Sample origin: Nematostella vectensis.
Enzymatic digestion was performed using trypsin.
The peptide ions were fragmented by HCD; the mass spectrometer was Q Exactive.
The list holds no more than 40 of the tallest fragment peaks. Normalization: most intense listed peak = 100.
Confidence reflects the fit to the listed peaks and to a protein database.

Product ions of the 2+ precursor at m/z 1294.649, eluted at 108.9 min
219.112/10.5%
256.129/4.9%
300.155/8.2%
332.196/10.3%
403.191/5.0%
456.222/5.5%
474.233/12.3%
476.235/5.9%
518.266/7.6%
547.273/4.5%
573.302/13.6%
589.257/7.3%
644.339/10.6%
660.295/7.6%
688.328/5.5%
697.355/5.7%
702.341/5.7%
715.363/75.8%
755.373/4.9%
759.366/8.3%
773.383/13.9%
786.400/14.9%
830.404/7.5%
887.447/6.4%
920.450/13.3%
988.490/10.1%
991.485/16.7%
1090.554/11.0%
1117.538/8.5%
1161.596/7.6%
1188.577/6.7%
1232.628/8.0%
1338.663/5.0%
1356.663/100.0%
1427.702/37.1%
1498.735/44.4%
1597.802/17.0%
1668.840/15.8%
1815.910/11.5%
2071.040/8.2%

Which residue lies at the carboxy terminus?
Lysine, symbol K.

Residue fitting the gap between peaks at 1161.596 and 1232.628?
A gap of 71.032 fits alanine (A), residue mass 71.037.

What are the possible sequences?
AFLADPSAFAVAAPAAETTAPAAAEEK
Confidence: confident, 99%

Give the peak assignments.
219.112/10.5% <b(2)>
256.129/4.9% <internal PSA>
300.155/8.2% <internal LAD>
332.196/10.3% <b(3)>
403.191/5.0% <n/a>
456.222/5.5% <n/a>
474.233/12.3% <internal PSAFA>
476.235/5.9% <y(4)>
518.266/7.6% <b(5)>
547.273/4.5% <y(5)>
573.302/13.6% <internal PSAFAV>
589.257/7.3% <n/a>
644.339/10.6% <n/a>
660.295/7.6% <n/a>
688.328/5.5% <n/a>
697.355/5.7% <y(7)-H2O>
702.341/5.7% <b(7)>
715.363/75.8% <y(7)>
755.373/4.9% <b(8)-H2O>
759.366/8.3% <n/a>
773.383/13.9% <b(8)>
786.400/14.9% <y(8)>
830.404/7.5% <n/a>
887.447/6.4% <y(9)>
920.450/13.3% <b(9)>
988.490/10.1% <y(10)>
991.485/16.7% <b(10)>
1090.554/11.0% <b(11)>
1117.538/8.5% <y(11)>
1161.596/7.6% <b(12)>
1188.577/6.7% <y(12)>
1232.628/8.0% <b(13)>
1338.663/5.0% <y(14)-H2O>
1356.663/100.0% <y(14)>
1427.702/37.1% <y(15)>
1498.735/44.4% <y(16)>
1597.802/17.0% <y(17)>
1668.840/15.8% <y(18)>
1815.910/11.5% <y(19)>
2071.040/8.2% <y(22)>

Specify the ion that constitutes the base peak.
The signal at m/z 1356.663 is annotated y(14): the last 14 residues (PAAETTAPAAAEEK), charge 1+.

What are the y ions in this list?
y4, y5, y7, y8, y9, y10, y11, y12, y14, y15, y16, y17, y18, y19 and y22.

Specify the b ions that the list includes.
b2, b3, b5, b7, b8, b9, b10, b11, b12 and b13.

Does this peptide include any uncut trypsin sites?
Missed sites: 0.